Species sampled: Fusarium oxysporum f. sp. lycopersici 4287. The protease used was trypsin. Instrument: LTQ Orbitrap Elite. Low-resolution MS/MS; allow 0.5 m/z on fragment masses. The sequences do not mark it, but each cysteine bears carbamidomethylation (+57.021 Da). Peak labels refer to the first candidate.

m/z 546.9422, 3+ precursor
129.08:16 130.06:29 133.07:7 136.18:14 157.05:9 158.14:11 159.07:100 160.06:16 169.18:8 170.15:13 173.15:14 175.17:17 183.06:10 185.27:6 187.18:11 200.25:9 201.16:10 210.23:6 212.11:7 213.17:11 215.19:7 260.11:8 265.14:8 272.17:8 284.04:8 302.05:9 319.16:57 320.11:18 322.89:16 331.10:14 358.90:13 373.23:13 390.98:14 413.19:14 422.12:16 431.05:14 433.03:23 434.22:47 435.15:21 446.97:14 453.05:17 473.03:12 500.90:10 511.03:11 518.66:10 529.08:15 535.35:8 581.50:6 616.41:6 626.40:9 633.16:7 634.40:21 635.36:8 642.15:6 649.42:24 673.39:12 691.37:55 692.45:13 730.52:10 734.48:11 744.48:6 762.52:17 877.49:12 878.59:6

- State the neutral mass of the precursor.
  Result 1637.805 Da; calc: (m/z − 1.00728) × 3.

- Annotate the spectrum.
  y1 +R = 175.17, y3 +SG = 319.16, y4 +D = 434.22, y6 +SL = 634.40, y7 +G = 691.37, y8 +W = 877.49, b5 = 649.42, b6 +I = 762.52, y1-NH3 = 158.14, y2-NH3 = 215.19, b2-H2O = 210.23, b3-H2O = 373.23, b6-H2O = 744.48, a2 = 200.25, a6 = 734.48, immonium Y = 136.18, immonium W = 159.07, y6+i = 635.36, y7+i = 692.45, y8+i = 878.59

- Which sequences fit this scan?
  KVYEEIWGSLDSGR
Confidence: very high, 99%

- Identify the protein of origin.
  Rasp f 7 allergen (FOXG_05151, A0A0J9UT63), residues 217 to 230.